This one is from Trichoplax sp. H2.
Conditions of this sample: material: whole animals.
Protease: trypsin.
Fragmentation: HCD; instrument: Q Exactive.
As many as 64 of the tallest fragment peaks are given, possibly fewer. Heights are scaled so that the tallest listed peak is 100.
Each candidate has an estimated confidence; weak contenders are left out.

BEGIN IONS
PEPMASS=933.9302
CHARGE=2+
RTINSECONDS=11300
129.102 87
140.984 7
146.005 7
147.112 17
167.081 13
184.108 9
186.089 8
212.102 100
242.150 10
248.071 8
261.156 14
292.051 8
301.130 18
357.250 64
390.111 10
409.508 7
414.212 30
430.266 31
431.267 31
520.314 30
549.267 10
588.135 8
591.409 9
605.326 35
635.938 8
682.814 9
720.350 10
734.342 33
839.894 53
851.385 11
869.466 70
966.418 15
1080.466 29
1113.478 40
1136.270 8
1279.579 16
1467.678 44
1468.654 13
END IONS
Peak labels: y1+ at 147.112, y2+ at 261.156, y6+ at 605.326, y7+ at 720.350, y8+ at 851.385, y9+ at 966.418, y10+ at 1113.478, y14+ at 1467.678, y14++ at 734.342, y16++ at 839.894, y1-H2O+ at 129.102
Leading candidate: TSPNPTGVFDMN(deam)SGTVNK
Estimated confidence: 99%
Mods: deamidation on N12 | Molecular formula: C78H123N21O30S | Calculated monoisotopic mass: 1865.8465 Da | Precursor mass error: -0.4 ppm | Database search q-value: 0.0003 | Order not fixed by the main ion series: T1-S2, P3-N4, P5-V8, S13-V16